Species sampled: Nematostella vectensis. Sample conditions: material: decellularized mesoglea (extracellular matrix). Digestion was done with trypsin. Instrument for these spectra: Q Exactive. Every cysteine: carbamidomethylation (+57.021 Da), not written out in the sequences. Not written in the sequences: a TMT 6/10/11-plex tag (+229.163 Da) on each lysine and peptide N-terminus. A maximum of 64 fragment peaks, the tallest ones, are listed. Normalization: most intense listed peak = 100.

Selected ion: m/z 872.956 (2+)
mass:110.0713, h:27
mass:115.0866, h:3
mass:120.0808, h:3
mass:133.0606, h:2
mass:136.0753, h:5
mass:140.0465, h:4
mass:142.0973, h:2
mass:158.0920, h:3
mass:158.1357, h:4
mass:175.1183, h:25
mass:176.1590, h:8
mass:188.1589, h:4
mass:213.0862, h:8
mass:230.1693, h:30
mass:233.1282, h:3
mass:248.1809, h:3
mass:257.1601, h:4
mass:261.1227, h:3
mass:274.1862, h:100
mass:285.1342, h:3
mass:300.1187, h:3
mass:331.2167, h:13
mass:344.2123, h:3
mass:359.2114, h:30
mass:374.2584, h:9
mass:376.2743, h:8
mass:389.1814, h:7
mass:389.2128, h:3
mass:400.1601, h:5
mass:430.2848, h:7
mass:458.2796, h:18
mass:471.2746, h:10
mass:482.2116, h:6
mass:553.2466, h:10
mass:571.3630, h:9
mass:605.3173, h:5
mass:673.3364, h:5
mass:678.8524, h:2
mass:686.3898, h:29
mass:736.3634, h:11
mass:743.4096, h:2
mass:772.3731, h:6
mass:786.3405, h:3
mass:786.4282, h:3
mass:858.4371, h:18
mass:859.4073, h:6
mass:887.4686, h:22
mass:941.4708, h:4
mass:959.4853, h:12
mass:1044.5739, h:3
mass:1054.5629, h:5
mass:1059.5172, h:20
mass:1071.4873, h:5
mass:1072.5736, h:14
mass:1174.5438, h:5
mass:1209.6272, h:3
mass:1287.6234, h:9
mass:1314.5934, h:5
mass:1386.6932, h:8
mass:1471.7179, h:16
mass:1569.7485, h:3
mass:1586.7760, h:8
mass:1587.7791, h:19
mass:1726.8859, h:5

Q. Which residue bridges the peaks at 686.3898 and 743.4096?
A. It works out to 57.0198, which fits glycine (G) (residue mass 57.0215).

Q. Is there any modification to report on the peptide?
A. The answer is no.

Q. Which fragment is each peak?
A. H immonium 110.0713, F immonium 120.0808, y1-NH3 158.0920, y1 175.1183, whole tag 230.1693, y2-NH3 257.1601, y2 274.1862, internal-HF 285.1342, a1 331.2167, b1 359.2114, y3 389.2128, internal-HFD 400.1601, a2 430.2848, b2 458.2796, b3 571.3630, b9^2 605.3173, y5 673.3364, b10^2 678.8524, b4 686.3898, b11^2 736.3634, b5 743.4096, y6 786.4282, b6 858.4371, y7 887.4686, b7-H2O 941.4708, b7 959.4853, a8 1044.5739, b8-H2O 1054.5629, y9 1059.5172, b8 1072.5736, y10 1174.5438, b9 1209.6272, y11 1287.6234, y12 1386.6932, b11 1471.7179

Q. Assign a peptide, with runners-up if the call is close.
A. EVLDGDTIHFDVR (confident, 99%)

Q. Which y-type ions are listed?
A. y1, y2, y3, y5, y6, y7, y9, y10, y11 and y12.

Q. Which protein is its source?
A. Ig-like domain-containing protein (NEMVEDRAFT_v1g80630, A7RGL3), residues 228 to 240.

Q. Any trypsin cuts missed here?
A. None were missed.

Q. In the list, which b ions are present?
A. b1, b2, b3, b4, b5, b6, b7, b8, b9, b10 and b11.